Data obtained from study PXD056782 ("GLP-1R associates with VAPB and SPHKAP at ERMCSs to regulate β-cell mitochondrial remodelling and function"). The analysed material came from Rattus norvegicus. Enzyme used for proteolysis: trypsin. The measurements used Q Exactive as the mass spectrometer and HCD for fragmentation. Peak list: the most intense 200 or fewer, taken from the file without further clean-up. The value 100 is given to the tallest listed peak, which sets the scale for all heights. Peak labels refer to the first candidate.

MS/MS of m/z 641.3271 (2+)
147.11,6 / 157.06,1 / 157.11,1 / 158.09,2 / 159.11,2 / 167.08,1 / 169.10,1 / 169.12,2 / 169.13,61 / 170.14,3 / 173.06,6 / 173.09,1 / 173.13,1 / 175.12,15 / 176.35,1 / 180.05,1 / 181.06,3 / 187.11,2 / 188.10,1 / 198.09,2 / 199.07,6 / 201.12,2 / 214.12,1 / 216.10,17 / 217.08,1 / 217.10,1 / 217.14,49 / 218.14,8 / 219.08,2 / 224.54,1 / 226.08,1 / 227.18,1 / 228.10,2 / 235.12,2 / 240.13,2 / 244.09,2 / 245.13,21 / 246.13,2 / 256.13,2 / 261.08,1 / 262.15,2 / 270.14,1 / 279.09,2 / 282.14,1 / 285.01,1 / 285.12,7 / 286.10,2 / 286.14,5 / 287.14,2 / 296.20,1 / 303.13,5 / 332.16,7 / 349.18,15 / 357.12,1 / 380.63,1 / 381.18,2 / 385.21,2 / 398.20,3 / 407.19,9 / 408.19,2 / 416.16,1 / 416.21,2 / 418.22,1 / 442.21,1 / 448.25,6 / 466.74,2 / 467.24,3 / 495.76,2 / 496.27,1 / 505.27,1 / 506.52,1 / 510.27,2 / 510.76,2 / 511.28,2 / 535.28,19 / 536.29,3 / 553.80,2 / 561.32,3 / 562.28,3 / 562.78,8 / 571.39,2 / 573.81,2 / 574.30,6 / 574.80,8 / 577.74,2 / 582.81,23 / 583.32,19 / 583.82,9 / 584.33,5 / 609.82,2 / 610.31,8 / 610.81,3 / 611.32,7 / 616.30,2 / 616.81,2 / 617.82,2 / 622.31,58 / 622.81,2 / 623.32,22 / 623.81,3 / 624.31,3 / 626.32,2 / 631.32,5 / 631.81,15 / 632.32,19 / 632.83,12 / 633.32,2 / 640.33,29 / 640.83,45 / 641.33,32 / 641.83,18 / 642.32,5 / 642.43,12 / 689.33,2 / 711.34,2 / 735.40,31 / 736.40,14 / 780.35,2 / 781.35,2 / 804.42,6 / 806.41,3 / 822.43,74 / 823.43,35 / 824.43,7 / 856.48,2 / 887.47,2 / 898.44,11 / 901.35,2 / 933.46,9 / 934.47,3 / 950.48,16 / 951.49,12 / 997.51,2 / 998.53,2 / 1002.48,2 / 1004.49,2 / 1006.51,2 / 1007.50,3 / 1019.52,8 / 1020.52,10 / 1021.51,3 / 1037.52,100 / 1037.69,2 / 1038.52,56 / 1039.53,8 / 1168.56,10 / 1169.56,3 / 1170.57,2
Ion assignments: 157.11 is y1-18 | 158.09 is y1-17 | 159.11 is internal SV-28 | 169.10 is internal SV-18 | 173.13 is internal SL-28 | 175.12 is y1 | 187.11 is internal SV | 188.10 is internal SQ-28 | 198.09 is internal SQ-18 | 201.12 is internal SL | 216.10 is internal SQ | 217.10 is internal SQ isotope | 217.14 is a2 | 218.14 is a2 isotope | 219.08 is internal MS | 245.13 is b2 | 246.13 is b2 isotope | 262.15 is y2 | 285.12 is internal SQS-18 | 303.13 is internal SQS | 332.16 is b3 | 349.18 is y3 | 416.21 is internal SQSL | 442.21 is b4-18 | 448.25 is y4 | 466.74 is y9-18^2+ | 467.24 is y9-17^2+ | 510.27 is y10-18^2+ | 535.28 is y5 | 536.29 is y5 isotope | 622.31 is y6 | 623.32 is y6 isotope | 632.32 is precursor-18^2+ | 632.83 is precursor-18^2+ isotope | 633.32 is precursor-18^2+ 2nd isotope | 735.40 is y7 | 736.40 is y7 isotope | 804.42 is y8-18 | 822.43 is y8 | 823.43 is y8 isotope | 824.43 is y8 2nd isotope | 933.46 is b9 | 950.48 is y9 | 951.49 is y9 isotope | 1002.48 is b10-18 | 1019.52 is y10-18 | 1020.52 is y10-18 isotope | 1037.52 is y10 | 1038.52 is y10 isotope | 1039.53 is y10 2nd isotope | 1168.56 is y11
Sequence: LMSQSLSSVSSR (99%)
Calculated mass: 1280.6395 Da; Intensity explained: 59%; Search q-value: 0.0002; From protein: RB1-inducible coiled-coil protein 1 (Rb1cc1, D3ZHK4); Position in protein: 1474-1485; Taxon: Rattus norvegicus; Neutral mass: 1280.640 Da